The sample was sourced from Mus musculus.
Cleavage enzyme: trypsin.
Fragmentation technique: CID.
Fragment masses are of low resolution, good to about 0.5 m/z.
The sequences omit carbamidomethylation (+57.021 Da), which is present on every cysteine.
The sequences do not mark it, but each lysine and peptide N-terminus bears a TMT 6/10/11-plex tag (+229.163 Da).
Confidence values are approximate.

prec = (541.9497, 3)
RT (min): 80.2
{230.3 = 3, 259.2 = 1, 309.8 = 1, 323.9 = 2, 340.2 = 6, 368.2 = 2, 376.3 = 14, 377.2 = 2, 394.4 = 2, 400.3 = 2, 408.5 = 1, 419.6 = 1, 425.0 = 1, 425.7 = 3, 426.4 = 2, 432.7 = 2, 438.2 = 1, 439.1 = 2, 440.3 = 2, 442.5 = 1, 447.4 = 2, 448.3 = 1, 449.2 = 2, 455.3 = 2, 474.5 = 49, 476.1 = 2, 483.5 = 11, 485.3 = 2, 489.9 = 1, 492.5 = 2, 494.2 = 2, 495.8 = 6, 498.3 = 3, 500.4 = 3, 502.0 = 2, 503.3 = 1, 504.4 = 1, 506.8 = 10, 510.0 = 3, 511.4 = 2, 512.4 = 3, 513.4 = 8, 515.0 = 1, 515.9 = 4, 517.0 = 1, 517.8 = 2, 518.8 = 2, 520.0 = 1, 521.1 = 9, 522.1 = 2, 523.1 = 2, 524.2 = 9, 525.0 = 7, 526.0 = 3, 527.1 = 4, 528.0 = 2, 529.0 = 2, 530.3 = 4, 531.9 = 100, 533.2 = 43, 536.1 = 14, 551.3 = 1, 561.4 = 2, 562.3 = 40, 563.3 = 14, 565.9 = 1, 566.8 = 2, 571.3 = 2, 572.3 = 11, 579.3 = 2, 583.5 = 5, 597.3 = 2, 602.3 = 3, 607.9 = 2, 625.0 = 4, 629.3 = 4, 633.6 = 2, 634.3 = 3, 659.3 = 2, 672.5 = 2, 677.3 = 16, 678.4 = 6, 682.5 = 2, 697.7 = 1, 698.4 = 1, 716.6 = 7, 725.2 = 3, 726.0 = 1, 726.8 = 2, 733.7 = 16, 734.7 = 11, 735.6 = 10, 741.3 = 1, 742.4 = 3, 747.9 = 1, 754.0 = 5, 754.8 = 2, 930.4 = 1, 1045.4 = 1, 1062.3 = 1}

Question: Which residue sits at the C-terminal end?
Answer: Lysine, i.e. K.

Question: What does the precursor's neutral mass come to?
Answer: Neutral mass = 3 × (m/z − 1.00728) = 1622.827 Da.

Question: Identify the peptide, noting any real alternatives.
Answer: {"MREWDDWK": "95%"}

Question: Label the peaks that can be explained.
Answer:
y1	376.3
y1 isotope	377.2
b5 2+	474.5
b6 2+	531.9
p-H2O 3+	536.1
y2	562.3
y2 isotope	563.3
b3-NH3	629.3
y3	677.3
y3 isotope	678.4

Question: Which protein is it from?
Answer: Immunoglobulin-binding protein 1 (Igbp1, Q61249), residues 319 to 326.

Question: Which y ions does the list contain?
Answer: y1, y2 and y3.

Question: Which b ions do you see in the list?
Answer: b5 and b6.